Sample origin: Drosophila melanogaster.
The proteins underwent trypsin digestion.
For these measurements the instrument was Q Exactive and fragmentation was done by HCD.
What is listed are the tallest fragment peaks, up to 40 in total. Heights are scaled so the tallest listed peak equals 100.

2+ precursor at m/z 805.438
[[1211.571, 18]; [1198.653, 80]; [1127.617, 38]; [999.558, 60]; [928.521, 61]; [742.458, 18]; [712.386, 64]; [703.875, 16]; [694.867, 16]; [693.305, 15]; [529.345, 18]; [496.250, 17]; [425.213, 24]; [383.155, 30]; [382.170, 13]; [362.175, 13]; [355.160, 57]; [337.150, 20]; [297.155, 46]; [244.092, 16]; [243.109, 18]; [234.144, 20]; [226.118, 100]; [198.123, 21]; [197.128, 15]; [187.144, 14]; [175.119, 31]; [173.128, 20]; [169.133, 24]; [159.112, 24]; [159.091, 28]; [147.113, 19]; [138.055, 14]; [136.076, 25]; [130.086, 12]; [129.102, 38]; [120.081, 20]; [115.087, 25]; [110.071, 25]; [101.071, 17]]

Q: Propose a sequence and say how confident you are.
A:
#1 SVPQAQAGENVGALLR [99%]

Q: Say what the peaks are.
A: 101.07 -> imm. Q, 159.11 -> a2, 175.12 -> y1, 297.16 -> internal PQA, 425.21 -> internal PQAQ, 496.25 -> internal PQAQA, 529.35 -> y5, 703.88 -> y14-NH3^2, 712.39 -> y14^2, 742.46 -> y7, 928.52 -> y9, 999.56 -> y10, 1127.62 -> y11, 1198.65 -> y12